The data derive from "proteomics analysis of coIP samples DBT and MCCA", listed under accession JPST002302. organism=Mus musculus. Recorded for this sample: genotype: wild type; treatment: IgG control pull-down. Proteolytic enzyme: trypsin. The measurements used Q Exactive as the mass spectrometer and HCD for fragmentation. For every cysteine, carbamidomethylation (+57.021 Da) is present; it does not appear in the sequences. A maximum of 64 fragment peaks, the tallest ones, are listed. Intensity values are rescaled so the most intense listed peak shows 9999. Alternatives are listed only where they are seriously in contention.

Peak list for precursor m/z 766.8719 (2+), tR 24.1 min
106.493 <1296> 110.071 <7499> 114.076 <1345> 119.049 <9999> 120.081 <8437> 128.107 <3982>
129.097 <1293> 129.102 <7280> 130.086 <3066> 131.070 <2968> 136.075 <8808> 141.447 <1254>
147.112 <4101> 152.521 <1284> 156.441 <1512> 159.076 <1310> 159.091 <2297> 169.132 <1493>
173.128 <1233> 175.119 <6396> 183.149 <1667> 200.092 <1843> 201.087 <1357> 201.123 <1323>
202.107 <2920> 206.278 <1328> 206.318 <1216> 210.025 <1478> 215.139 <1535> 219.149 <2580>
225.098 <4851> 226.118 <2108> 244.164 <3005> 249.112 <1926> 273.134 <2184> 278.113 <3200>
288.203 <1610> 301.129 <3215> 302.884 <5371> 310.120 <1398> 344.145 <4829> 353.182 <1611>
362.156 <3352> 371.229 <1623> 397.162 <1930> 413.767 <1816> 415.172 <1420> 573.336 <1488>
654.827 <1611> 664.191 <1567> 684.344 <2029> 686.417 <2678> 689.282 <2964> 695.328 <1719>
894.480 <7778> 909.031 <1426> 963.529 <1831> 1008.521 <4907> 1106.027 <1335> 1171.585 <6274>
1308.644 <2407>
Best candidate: SHHYNPLGSAFFR, 99%
Modifications: none
Molecular formula: C71H97N21O18
Monoisotopic mass: 1531.7320 Da
Explained intensity: 39%
Bond coverage: 6 of 12
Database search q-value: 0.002
Taxon: Mus musculus
Precursor neutral mass: 1531.729 Da
Ions assigned: 175.119: y1, 684.344: y6, 894.480: y8, 1008.521: y9, 1171.585: y10, 1308.644: y11, 654.827: y11²⁺, 225.098: b2, 362.156: b3, 344.145: b3-H2O, 415.172: int(HYN), 110.071: imm(H), 120.081: imm(F), 136.075: imm(Y)